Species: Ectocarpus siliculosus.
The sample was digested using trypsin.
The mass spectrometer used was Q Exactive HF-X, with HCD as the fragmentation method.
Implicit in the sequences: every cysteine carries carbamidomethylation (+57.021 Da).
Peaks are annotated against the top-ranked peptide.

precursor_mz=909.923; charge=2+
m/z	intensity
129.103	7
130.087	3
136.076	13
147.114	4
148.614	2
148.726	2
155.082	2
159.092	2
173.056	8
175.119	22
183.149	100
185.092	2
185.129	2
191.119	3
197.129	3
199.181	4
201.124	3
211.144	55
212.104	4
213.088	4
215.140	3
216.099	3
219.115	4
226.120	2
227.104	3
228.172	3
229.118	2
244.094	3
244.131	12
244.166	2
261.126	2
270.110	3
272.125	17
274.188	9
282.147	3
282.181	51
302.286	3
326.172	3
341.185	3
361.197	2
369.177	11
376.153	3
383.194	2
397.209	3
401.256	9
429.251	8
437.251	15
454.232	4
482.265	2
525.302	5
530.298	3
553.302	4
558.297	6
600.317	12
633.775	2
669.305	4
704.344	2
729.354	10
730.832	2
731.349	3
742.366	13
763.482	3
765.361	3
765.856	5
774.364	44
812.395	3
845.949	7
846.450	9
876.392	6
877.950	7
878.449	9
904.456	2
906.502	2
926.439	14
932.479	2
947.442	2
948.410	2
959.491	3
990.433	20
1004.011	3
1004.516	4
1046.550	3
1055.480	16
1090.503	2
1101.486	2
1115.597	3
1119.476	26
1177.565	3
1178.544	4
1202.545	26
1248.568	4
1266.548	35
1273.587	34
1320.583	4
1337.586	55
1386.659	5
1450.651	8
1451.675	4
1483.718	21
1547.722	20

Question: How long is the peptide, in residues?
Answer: It has 15 residues.

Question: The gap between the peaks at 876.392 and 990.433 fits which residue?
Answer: The difference is 114.041, which corresponds to asparagine (N), residue mass 114.043.

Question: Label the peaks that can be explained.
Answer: 136.08 Y immonium, 173.06 b2, 175.12 y1, 183.15 int PI-CO, 185.13 int IA, 191.12 int AF-CO, 197.13 int VP, 211.14 int PI, 216.10 int EN-CO, 219.12 int AF, 244.09 int EN, 244.13 a3, 272.13 b3, 274.19 y2, 282.18 int PIA, 341.19 a4, 369.18 b4, 429.25 int PIAF, 437.25 y3, 482.27 b5, 525.30 a6, 553.30 b6, 558.30 int PIAFE, 600.32 y4, 633.78 y9++, 669.31 y10++, 729.35 y5, 742.37 y12-CH4SO++, 765.36 y12-H2O++, 765.86 y12-NH3++, 774.36 y12++, 812.40 y6-CH4SO, 876.39 y6, 926.44 b9-NH3, 990.43 y7, 1055.48 y8-CH4SO, 1119.48 y8, 1202.55 y9-CH4SO, 1266.55 y9, 1273.59 y10-CH4SO, 1337.59 y10, 1483.72 y12-CH4SO, 1547.72 y12

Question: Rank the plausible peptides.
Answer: DGVPIAFENM(ox)EYYVR, 0.99